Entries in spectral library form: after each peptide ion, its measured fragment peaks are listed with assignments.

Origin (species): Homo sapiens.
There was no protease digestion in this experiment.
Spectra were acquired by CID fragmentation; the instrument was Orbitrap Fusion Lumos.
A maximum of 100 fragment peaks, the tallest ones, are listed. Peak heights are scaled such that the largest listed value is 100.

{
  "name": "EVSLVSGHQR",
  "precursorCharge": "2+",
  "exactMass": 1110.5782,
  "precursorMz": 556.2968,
  "productMz": [151.083,152.690,153.722,160.038,161.231,161.489,175.118,178.255,178.265,192.160,214.821,277.210,281.954,298.139,303.176,312.753,326.758,383.230,393.212,411.224,425.251,429.234,431.230,437.007,439.272,442.241,459.230,464.088,465.746,491.774,497.257,506.225,507.214,510.293,513.501,519.279,527.753,528.055,528.249,528.300,536.220,538.271,538.330,538.709,538.784,539.319,547.731,564.730,565.813,584.290,636.286,665.658,675.661,683.357,687.350,697.335,697.662,703.335,703.667,703.998,796.442,883.475],
  "intensity": [54,3,3,3,3,3,4,53,64,3,4,4,4,5,14,4,4,7,8,32,5,6,5,4,4,42,6,5,5,4,27,6,4,7,4,6,7,6,13,6,7,60,44,33,20,7,5,6,5,99,5,6,4,47,6,5,7,54,100,81,7,18],
  "annotation": ["","","","","","","y1","","","","","","","b3-H2O","y2","","","","","b4-H2O","","b4","","","","y8++","","","","y9++","y4","","","b5-H2O","","","","","","b5","","","","","","","","","","y5","","","","y6","","","","","","","y7","y8"]
}
Posterior probability: 0.99

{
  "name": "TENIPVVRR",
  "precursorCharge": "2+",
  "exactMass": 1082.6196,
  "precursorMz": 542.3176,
  "productMz": [151.027,151.047,151.058,151.068,151.078,151.090,151.101,151.111,151.121,151.131,151.183,165.054,169.141,175.119,178.258,178.267,182.081,187.072,200.138,202.082,213.087,219.079,231.097,260.180,273.119,289.581,293.394,313.708,345.141,356.708,370.249,372.684,400.197,403.633,410.240,413.206,420.152,427.271,428.249,429.228,433.691,440.243,451.704,452.299,452.718,458.224,468.712,476.783,480.922,481.256,483.843,486.291,493.688,494.581,498.343,499.587,499.921,500.252,511.259,515.225,517.591,517.924,518.260,519.316,520.242,520.304,521.928,524.255,524.690,524.729,525.191,525.270,525.313,525.521,551.697,566.378,592.789,609.383,626.406,642.317,656.604,657.315,667.366,676.848,681.406,700.305,739.340,744.363,748.875,755.475,769.292,813.394,817.398,824.357,834.342,836.508,902.401,909.516,927.525,936.418],
  "intensity": [4,4,7,6,36,39,7,4,6,4,4,4,4,14,81,13,14,4,4,5,4,4,33,4,5,4,4,18,33,5,9,5,4,5,8,5,5,52,6,16,6,5,7,6,7,9,22,7,6,6,5,49,5,6,5,99,100,33,6,7,19,16,15,8,6,47,7,19,8,8,14,6,15,6,7,7,8,49,50,6,5,7,6,7,8,8,15,15,19,18,6,6,6,5,16,6,32,9,6,9],
  "annotation": ["","","","","","","","","","","","","","y1","","","","","","","b2-H2O","","b2","","","","","y5++","b3","","y6++","","","","","","","y7++","","","","","","int(PVVR)","","b4","","","","","","","","","","","","","","","","","","","","","","","","","","","","","","","","y5-NH3","y5","","","","","","","","","","","","","","","","","y7-NH3","","b8","",""]
}
Posterior probability: 0.98

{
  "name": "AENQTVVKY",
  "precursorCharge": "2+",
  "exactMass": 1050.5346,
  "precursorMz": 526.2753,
  "productMz": [151.085,155.081,165.055,166.053,173.092,178.253,178.263,182.081,201.087,228.170,243.108,276.167,279.137,292.165,293.149,300.192,310.155,310.161,310.176,315.130,327.238,375.235,375.767,378.204,400.207,404.223,408.715,409.244,417.230,423.727,425.212,426.234,426.751,427.228,432.233,432.730,435.737,443.189,443.224,443.253,450.231,480.947,482.263,490.756,495.749,499.257,503.271,507.777,508.263,508.313,508.755,542.296,544.234,550.300,608.267,609.258,609.360,625.293,626.279,637.333,642.323,643.304,650.361,658.388,660.336,672.343,673.345,706.350,707.337,708.331,714.379,724.362,725.347,727.446,737.419,742.373,750.370,751.372,755.442,759.403,771.413,772.413,787.441,805.380,833.453,834.442,835.438,846.443,850.432,851.462,853.454,864.462,870.468,884.496,885.498,905.429,991.476],
  "intensity": [8,2,6,3,6,2,14,21,9,9,4,3,11,2,6,1,1,2,100,3,1,6,3,6,1,1,2,37,5,3,4,8,49,1,3,6,12,8,2,2,5,2,3,3,2,2,11,4,14,11,11,1,10,1,6,1,16,14,11,2,3,32,1,3,3,5,10,2,12,8,2,39,64,1,7,100,4,5,3,1,6,15,2,5,2,1,2,1,2,43,1,6,43,4,15,1,2],
  "annotation": ["","","","","a2","","","y1","b2","int(VK)","int(NQ)","","","y2-H2O","y2-NH3","int(TVV)","","","y2","b3","int(VVK)","","","","","","","y3","y7-H2O++","","","y7++","","b8-NH3++","","","b8++","b4","int(NQTV)","","","","","y8++","","","","","","y4","","","b5","","","","y5","b6-H2O","b6-NH3","","","b6","","","","","","","","","a7","b7-H2O","b7-NH3","","y6","b7","","","","","","","","","y7-H2O","y7-NH3","","","","y7","","","b8","","","",""]
}
Posterior probability: 0.99

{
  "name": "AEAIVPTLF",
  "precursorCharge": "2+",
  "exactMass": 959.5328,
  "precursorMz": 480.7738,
  "productMz": [151.081,151.088,166.086,171.113,178.262,181.097,184.170,185.173,199.108,201.087,215.139,239.175,272.124,279.170,281.137,284.196,294.181,295.151,296.161,300.155,309.131,312.191,313.127,313.235,317.123,331.138,335.133,350.207,355.234,356.715,357.213,367.234,368.218,371.192,378.227,379.231,380.235,382.197,383.201,385.208,389.229,390.201,393.188,394.178,395.229,398.233,413.241,417.319,419.202,421.184,421.219,423.163,423.203,423.233,423.720,426.296,429.254,434.181,435.164,435.201,435.330,437.876,438.274,439.255,444.186,444.304,444.366,445.172,445.248,447.064,452.198,456.281,458.550,459.257,462.200,462.251,462.315,462.378,462.719,463.115,463.183,463.228,463.261,484.276,501.290,503.307,506.779,530.269,530.676,531.270,534.820,545.317,552.412,576.339,578.327,596.376,682.371,691.411,795.461,846.438],
  "intensity": [10,8,13,7,41,15,6,7,16,7,3,3,23,48,2,6,61,2,3,9,2,39,7,3,57,57,9,8,6,3,16,6,6,47,3,21,42,5,6,100,7,3,3,2,22,2,3,2,2,5,5,2,4,5,2,3,6,2,3,3,6,3,2,29,10,6,2,28,2,2,2,53,2,21,14,3,15,8,25,2,93,18,4,38,3,8,2,7,3,9,3,9,2,99,7,2,2,2,31,10],
  "annotation": ["","","y1","","","","","","","b2","","","b3","y2","","int(AIV)","int(PTL-H2O)","","","","","int(PTL)","","","","","","","","","a4","","","","","","","","","b4","","","","","","","int(EAIV)","","","","","","","","","","","","","","","","","","","","","","","","","a5","","y4-H2O","","","","","","","","","","b5","","","","","","","","","","y5","","","b7","","b8",""]
}
Posterior probability: 0.99

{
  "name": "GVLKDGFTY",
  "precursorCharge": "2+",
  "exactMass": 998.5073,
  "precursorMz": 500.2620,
  "productMz": [151.082,151.095,157.097,165.054,166.086,178.259,182.081,184.073,185.128,216.123,219.149,221.129,225.159,239.176,242.186,247.130,247.144,253.118,260.160,260.197,270.181,283.128,284.198,299.205,315.130,318.181,341.697,358.198,368.192,373.281,384.158,386.203,393.178,398.276,407.732,411.189,412.147,413.130,413.210,414.198,415.232,419.735,422.216,425.773,431.724,434.205,435.241,441.727,445.610,450.739,451.045,468.252,469.206,472.287,472.348,473.773,477.760,482.183,482.254,486.280,511.213,512.200,536.721,567.287,567.365,570.326,571.416,576.368,585.324,589.345,602.244,610.278,611.265,611.648,611.984,654.859,666.360,682.389,712.330,715.389,717.393,723.368,724.351,730.340,735.378,739.364,741.379,743.469,747.414,750.380,752.377,753.388,800.428,816.436,818.441,825.413,834.443,843.425,851.473,867.414],
  "intensity": [9,4,3,5,3,19,20,3,4,2,12,1,4,6,5,2,11,5,1,8,6,15,9,2,4,2,9,67,3,5,2,13,2,4,13,2,3,7,4,78,10,5,14,3,3,7,6,3,2,2,1,3,4,5,8,2,1,2,9,5,1,6,1,3,2,2,4,2,100,5,7,7,10,5,3,3,2,8,6,41,25,19,9,25,4,4,3,7,7,5,4,46,6,2,55,11,3,54,2,4],
  "annotation": ["","","b2","","","","y1","","","","","","","","a3","","","","","","b3","y2","","","","","","","","","","","","b4","","","","","y7-H2O++","","","","y7++","","","","","","","","","","y4-H2O","","","","","","","","","","","","","b6","","","","","y5","","","","","","","","y6-H2O","","b7","","","y6","","","","","","","","","b8-H2O","","b8","y7-H2O","","y7","",""]
}
Posterior probability: 0.99

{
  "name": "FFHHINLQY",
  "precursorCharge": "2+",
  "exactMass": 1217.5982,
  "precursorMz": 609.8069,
  "productMz": [178.253,178.263,182.081,221.083,247.108,267.149,283.144,285.010,292.129,293.113,295.143,310.139,345.143,355.070,406.197,423.223,442.261,442.294,445.736,455.239,462.733,463.753,492.295,494.225,497.254,501.752,505.272,510.260,510.756,519.269,519.725,537.214,537.264,569.262,569.689,578.258,578.753,579.272,584.751,586.323,586.757,591.171,591.255,591.301,591.552,591.748,592.240,592.291,592.788,593.272,621.775,627.774,632.593,640.029,648.331,649.409,682.348,687.333,712.673,713.334,713.997,743.397,759.700,776.388,787.406,793.384,796.386,820.910,829.917,856.907,874.440,891.371,892.456,908.386,909.402,909.477,924.463,962.463,1006.361,1007.377,1037.537,1038.530],
  "intensity": [4,13,1,1,1,1,3,2,5,3,1,4,3,29,1,1,1,7,1,10,1,7,1,1,1,1,6,3,13,100,2,1,2,4,1,3,2,1,1,1,3,1,3,4,1,3,2,4,7,1,1,1,1,1,4,1,10,1,3,1,4,1,17,3,1,6,8,1,3,1,3,3,1,5,2,15,4,6,1,1,2,3],
  "annotation": ["","","y1","","","a2","","","y2-H2O","y2-NH3","b2","y2","","","y3-NH3","y3","","","","b7++","y7++","","","","","","","b8-H2O++","b8-NH3++","b8++","","","y4","b4","","","","","","","","","","","","","","","","","","","","","","","b5","","","","","","","","y6","","b6","","","","","","","","","b7","y7","","","","b8",""]
}
Posterior probability: 0.99